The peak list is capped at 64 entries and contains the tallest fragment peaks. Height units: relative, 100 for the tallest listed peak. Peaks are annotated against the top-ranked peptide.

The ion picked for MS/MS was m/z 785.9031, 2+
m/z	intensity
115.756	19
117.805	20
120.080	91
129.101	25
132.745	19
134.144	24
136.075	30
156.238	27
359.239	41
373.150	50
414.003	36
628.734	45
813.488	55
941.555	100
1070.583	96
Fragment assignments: y3 +IAR 359.239, y7 813.488, y8 +Q 941.555, y9 +E 1070.583, b3 +[-17.0265]-QNF 373.150, imm(F) 120.080
Possible identities:
  [-17.0265]-QNFQEQLNNLIAR | highly likely
Chemical formula: C68H107N21O22; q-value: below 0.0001; Order taken from the database: Q1-F3, L7-L10, I11-R13

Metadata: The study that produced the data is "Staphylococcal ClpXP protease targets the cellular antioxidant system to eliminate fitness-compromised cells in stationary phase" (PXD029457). Species: Staphylococcus aureus. Protease: trypsin. Source instrument: Orbitrap Fusion Lumos.